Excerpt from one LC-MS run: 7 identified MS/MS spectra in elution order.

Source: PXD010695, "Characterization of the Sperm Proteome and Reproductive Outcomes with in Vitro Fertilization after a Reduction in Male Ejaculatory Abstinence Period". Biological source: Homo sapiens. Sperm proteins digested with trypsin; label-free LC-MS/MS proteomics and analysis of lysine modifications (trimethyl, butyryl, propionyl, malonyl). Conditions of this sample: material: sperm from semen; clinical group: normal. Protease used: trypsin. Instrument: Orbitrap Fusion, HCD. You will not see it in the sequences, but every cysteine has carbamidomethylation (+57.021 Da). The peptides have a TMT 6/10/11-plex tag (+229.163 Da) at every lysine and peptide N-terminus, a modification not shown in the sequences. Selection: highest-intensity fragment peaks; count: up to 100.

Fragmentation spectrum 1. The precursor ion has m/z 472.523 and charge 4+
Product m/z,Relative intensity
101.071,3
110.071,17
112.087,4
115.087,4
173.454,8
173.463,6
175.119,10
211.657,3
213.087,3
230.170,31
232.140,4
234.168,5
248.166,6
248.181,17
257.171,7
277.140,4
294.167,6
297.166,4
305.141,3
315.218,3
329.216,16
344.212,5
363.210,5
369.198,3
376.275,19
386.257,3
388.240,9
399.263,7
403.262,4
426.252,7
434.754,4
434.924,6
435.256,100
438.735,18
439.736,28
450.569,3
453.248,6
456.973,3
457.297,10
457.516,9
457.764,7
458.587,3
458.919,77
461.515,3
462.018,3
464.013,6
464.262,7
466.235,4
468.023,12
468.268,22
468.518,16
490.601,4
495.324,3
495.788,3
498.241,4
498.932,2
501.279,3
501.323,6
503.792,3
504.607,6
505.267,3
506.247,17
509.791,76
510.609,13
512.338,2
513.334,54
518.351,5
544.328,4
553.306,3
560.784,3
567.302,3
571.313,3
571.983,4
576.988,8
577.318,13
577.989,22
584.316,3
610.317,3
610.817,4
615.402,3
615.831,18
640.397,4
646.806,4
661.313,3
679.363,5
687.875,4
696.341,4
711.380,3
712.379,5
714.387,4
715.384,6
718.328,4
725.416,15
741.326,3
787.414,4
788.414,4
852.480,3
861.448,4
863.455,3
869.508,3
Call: TGLRPDHRPDHK (99%)
Fragment assignments: 110.071: immonium H | 112.087: immonium R-NH3 | 213.087: internal PD | 230.170: whole tag | 257.171: y2++ | 294.167: internal HR | 329.216: b4++ | 363.210: y4++ | 376.275: y1 | 388.240: b2 | 426.252: b6-H2O++ | 435.256: b6++ | 458.919: b10+++ | 468.023: prec-H2O++++ | 468.268: prec-NH3++++ | 468.518: prec-NH3++++ M+1 | 495.324: y2-H2O | 501.279: y6-NH3++ | 501.323: b3 | 504.607: b11+++ | 506.247: internal RPDH | 509.791: y6++ | 513.334: y2 | 567.302: y7++ | 615.831: y8++ | 640.397: b4-NH3 | 679.363: b10-NH3++ | 687.875: b10++ | 718.328: internal PDHRPD | 725.416: y4 | 852.480: b6-NH3 | 869.508: b6

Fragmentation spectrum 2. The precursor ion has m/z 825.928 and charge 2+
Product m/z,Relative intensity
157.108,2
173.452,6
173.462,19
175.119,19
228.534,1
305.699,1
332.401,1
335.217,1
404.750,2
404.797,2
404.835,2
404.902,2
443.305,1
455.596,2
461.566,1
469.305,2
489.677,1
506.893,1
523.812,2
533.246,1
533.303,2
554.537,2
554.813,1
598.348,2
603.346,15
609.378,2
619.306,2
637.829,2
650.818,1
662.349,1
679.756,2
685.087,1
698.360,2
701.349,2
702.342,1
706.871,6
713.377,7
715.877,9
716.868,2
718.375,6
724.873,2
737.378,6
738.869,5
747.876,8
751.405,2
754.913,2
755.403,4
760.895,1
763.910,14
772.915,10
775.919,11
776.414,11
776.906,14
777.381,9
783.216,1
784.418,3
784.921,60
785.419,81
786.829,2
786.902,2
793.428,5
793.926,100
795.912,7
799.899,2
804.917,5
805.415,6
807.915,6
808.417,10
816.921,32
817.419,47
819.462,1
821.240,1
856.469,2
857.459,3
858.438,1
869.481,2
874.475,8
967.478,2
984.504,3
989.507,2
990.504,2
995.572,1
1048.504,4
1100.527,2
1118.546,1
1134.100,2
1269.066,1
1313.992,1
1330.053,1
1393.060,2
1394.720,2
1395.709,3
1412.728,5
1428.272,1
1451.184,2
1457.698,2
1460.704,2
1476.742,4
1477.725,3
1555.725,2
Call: M[+15.9949]REDRDSLVER (99%)
Fragment assignments: 157.108: y1-H2O | 175.119: y1 | 469.305: b2-CH4SO | 533.303: b2 | 598.348: b3-CH4SO | 603.346: y5 | 637.829: y10++ | 662.349: b3 | 701.349: y6-NH3 | 713.377: b4-CH4SO | 718.375: y6 | 738.869: b10++ | 777.381: b4 | 793.926: prec-CH4SO++ | 816.921: prec-H2O++ | 817.419: prec-NH3++ | 856.469: y7-H2O | 869.481: b5-CH4SO | 874.475: y7 | 984.504: b6-CH4SO | 989.507: y8 | 990.504: y8 M+1 | 1048.504: b6 | 1100.527: y9-H2O | 1118.546: y9 | 1412.728: b10-CH4SO | 1476.742: b10

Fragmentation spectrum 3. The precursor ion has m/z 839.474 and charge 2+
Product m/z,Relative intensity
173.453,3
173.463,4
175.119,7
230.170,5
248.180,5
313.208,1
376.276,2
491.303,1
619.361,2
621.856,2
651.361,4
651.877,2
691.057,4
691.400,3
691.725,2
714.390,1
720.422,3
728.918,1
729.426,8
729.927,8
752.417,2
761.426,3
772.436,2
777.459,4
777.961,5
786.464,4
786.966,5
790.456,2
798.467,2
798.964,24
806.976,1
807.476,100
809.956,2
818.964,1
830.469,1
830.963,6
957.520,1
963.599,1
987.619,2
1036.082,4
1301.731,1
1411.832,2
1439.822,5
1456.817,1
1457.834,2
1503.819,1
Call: M[+15.9949]GPLINRPHLER (90%)
Fragment assignments: 175.119: y1 | 230.170: whole tag | 651.361: y5 | 752.417: b11++ | 807.476: prec-CH4SO++ | 830.469: prec-H2O++ | 830.963: prec-NH3++ | 1301.731: y11 | 1439.822: b11-CH4SO | 1503.819: b11

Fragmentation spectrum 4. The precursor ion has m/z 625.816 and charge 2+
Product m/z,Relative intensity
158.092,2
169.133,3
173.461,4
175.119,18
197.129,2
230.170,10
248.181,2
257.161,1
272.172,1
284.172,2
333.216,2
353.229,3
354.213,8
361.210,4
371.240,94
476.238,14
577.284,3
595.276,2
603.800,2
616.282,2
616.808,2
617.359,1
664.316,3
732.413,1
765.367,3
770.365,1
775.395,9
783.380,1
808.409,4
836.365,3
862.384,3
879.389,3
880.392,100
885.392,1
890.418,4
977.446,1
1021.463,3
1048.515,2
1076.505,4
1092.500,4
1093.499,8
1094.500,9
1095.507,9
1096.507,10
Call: MDTSTDPVR (99%)
Fragment assignments: 158.092: y1-NH3 | 169.133: internal PV-CO | 175.119: y1 | 197.129: internal PV | 230.170: whole tag | 257.161: y2-NH3 | 333.216: a1 | 353.229: y3-H2O | 354.213: y3-NH3 | 361.210: b1 | 371.240: y3 | 476.238: b2 | 577.284: b3 | 616.808: prec-H2O++ | 664.316: b4 | 765.367: b5 | 775.395: y7 | 862.384: b6-H2O | 880.392: b6 | 890.418: y8 | 977.446: b7 | 1048.515: a8 | 1076.505: b8

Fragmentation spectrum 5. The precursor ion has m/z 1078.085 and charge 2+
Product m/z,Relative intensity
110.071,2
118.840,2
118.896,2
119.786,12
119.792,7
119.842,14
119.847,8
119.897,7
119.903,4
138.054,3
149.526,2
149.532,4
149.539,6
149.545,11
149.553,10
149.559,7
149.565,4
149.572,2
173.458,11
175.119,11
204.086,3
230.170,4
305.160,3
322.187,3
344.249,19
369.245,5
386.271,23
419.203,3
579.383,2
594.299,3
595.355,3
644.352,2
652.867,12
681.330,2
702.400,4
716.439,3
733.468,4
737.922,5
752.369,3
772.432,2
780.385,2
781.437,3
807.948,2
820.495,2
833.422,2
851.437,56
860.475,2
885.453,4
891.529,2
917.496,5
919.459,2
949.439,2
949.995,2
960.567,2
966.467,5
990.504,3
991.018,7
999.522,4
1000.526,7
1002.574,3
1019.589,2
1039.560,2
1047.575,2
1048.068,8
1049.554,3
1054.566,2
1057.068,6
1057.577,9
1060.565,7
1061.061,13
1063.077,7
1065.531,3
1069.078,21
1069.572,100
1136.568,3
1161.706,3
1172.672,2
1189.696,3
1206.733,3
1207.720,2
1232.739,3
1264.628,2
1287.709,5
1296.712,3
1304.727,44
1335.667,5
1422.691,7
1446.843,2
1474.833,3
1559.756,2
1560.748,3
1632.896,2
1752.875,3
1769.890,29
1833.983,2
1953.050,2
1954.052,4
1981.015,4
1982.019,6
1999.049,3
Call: RPLHSAQAVDVASASNFR (99%)
Fragment assignments: 110.071: immonium H | 175.119: y1 | 230.170: whole tag | 305.160: y2-NH3 | 322.187: y2 | 386.271: b1 | 419.203: y3-NH3 | 579.383: b3-NH3 | 594.299: y5 | 595.355: b9++ | 644.352: b10-NH3++ | 652.867: b10++ | 681.330: y6 | 702.400: b11++ | 716.439: b4-NH3 | 733.468: b4 | 737.922: b12++ | 752.369: y7 | 772.432: b13-H2O++ | 780.385: y15++ | 781.437: b13++ | 807.948: b14-H2O++ | 820.495: b5 | 833.422: y8-H2O | 851.437: y8 | 860.475: b15++ | 885.453: y17++ | 891.529: b6 | 917.496: b16++ | 949.439: y9-NH3 | 966.467: y9 | 991.018: b17++ | 1002.574: b7-NH3 | 1019.589: b7 | 1065.531: y10 | 1069.078: prec-H2O++ | 1069.572: prec-NH3++ | 1136.568: y11 | 1161.706: a9 | 1172.672: b9-NH3 | 1189.696: b9 | 1264.628: y12 | 1287.709: b10-NH3 | 1304.727: b10 | 1335.667: y13 | 1422.691: y14 | 1446.843: a12 | 1474.833: b12 | 1559.756: y15 | 1560.748: y15 M+1 | 1632.896: b14 | 1752.875: y17-NH3 | 1769.890: y17 | 1833.983: b16

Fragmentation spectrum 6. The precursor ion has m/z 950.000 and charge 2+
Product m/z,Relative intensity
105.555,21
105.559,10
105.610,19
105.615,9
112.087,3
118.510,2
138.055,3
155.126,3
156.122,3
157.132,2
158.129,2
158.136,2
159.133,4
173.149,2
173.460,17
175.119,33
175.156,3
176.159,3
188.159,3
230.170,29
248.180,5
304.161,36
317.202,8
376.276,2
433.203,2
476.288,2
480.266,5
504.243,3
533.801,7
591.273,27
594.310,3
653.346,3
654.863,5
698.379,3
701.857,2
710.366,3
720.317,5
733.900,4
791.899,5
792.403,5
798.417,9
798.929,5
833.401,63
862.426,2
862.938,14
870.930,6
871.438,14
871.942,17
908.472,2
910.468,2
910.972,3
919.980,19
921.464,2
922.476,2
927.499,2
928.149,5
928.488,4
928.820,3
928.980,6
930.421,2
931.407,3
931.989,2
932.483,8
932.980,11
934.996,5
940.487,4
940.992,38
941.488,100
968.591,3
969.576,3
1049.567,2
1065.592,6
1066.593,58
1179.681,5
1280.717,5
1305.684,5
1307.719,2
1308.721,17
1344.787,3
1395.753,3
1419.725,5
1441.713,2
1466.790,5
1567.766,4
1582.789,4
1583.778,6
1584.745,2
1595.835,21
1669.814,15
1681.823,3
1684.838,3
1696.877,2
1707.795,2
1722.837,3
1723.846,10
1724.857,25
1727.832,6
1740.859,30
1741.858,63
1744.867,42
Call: SYNKDLESAEER (99%)
Fragment assignments: 112.087: immonium R-NH3 | 175.119: y1 | 230.170: whole tag | 304.161: y2 | 317.202: b1 | 433.203: y3 | 480.266: b2 | 504.243: y4 | 591.273: y5 | 594.310: b3 | 653.346: y9++ | 654.863: b7++ | 698.379: b8++ | 701.857: y10-NH3++ | 710.366: y10++ | 720.317: y6 | 733.900: b9++ | 791.899: y11++ | 792.403: y11++ M+1 | 798.417: b10++ | 833.401: y7 | 862.938: b11++ | 930.421: y8-H2O | 931.407: y8-NH3 | 940.992: prec-H2O++ | 941.488: prec-NH3++ | 1049.567: b5-NH3 | 1066.593: b5 | 1179.681: b6 | 1280.717: a7 | 1305.684: y9 | 1308.721: b7 | 1395.753: b8 | 1419.725: y10 | 1466.790: b9 | 1582.789: y11 | 1583.778: y11 M+1 | 1595.835: b10

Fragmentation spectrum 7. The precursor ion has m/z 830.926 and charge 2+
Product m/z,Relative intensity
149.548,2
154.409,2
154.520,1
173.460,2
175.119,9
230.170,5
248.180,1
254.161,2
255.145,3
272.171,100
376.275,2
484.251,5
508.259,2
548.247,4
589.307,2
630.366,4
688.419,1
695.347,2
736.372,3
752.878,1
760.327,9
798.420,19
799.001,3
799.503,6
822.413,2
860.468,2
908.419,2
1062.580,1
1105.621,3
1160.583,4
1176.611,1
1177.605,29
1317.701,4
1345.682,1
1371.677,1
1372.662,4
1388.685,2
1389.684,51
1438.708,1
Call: LTADFREDPDPR (90%)
Fragment assignments: 175.119: y1 | 230.170: whole tag | 254.161: y2-H2O | 255.145: y2-NH3 | 272.171: y2 | 484.251: y4 | 548.247: internal DFRE | 589.307: b8++ | 630.366: b4 | 695.347: b10++ | 822.413: prec-NH3++ | 1062.580: b7 | 1160.583: b8-NH3 | 1177.605: b8 | 1371.677: b10-H2O | 1372.662: b10-NH3 | 1389.684: b10